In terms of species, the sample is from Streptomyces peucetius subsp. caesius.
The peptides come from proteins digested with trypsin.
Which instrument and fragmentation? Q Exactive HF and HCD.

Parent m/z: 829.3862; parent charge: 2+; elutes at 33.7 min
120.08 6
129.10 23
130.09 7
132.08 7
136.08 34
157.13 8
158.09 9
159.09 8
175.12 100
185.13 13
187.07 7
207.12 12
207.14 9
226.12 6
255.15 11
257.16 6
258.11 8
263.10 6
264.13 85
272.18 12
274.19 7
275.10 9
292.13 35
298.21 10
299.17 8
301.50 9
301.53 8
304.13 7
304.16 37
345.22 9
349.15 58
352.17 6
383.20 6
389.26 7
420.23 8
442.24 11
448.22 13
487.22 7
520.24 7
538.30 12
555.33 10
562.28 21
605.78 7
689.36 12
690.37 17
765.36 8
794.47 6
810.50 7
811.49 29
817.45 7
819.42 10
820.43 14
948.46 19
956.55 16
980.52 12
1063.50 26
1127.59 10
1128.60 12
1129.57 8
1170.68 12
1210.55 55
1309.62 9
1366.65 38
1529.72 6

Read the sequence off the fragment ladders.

A precursor at m/z 829.3862 with charge 2+ means a neutral mass of 1656.758 Da.

The y series goes from the C-terminus, and its starting value is water plus a proton (19.018):
y1 175.12: +156.10 = R
y2 274.19: +99.07 = V
y3 345.22: +71.03 = A
y5 562.28: +217.06 = a gap that fits C(+57.02) + G (order open)
y6 690.37: +128.09 = K
y7 819.42: +129.05 = E
y8 948.46: +129.04 = E
y9 1063.50: +115.04 = D
y10 1210.55: +147.05 = F
y11 1309.62: +99.07 = V
y12 1366.65: +57.03 = G
y13 1529.72: +163.07 = Y
Interval from the last y ion to the full peptide (MH+): 128.05 = A with the terminal +57.02

In the b series, reading runs from the N-terminus and begins at a proton (1.007):
b2 292.13: +291.12 = a gap that fits Q + Y (order open)
b3 349.15: +57.02 = G
b4 448.22: +99.07 = V

Reading, N- to C-terminus: [+57.0215]-AYGVFDEEK<gap 217.06>AVR (unresolved stretches are given as masses).

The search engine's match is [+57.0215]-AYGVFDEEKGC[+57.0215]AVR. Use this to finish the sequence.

GC[+57.0215] accounts for the 217.06 gap (calc. 217.052).
Its calculated mass is 1656.757 Da, and the precursor gives 1656.758.

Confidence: 0.85
Fragment assignments: {"y1": 175.12, "y2": 274.19, "y3": 345.22, "y5": 562.28, "y6": 690.37, "y7": 819.42, "y8": 948.46, "y9": 1063.50, "y10": 1210.55, "y10++": 605.78, "y11": 1309.62, "y12": 1366.65, "y13": 1529.72, "y13++": 765.36, "b2": 292.13, "b3": 349.15, "b4": 448.22, "y1-NH3": 158.09, "y2-NH3": 257.16, "a2": 264.13, "a4": 420.23, "int(FD)": 263.10, "Imm-F": 120.08, "Imm-Y": 136.08}